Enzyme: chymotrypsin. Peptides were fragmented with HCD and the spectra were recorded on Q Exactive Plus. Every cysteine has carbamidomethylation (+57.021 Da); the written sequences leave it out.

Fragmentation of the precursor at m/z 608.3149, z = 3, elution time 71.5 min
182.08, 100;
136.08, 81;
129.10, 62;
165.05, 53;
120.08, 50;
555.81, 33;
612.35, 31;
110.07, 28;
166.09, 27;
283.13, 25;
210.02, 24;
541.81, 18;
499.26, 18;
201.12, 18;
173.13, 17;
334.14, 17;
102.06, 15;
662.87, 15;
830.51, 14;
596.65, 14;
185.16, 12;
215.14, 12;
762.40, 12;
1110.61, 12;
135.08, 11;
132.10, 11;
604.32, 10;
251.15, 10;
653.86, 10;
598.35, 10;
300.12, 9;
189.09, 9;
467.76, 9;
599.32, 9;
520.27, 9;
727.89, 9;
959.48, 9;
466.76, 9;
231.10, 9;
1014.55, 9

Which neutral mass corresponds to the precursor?
1821.923 Da [(m/z − 1.00728) × 3].

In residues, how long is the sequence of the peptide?
Peptide length = 15 residues.

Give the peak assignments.
- y1, 182.08
- y2, 283.13
- b8++, 499.26
- b9, 1110.61
- b9++, 555.81
- b10++, 612.35
- b11++, 662.87
- b13-NH3++, 762.40
- a2, 201.12
- internal-ST, 189.09
- internal-IT, 215.14
- internal-TE, 231.10
- imm. E, 102.06
- imm. Y, 136.08

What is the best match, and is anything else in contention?
IDKCRPNLLITESTY, very high

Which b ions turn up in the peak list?
b8, b9, b10 and b11.

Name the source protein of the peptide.
Integrator complex subunit 11 (INTS11, Q5TA45), residues 192 to 206.

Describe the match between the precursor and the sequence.
With a calculated m/z of 608.3171, the error comes to -3.6 ppm.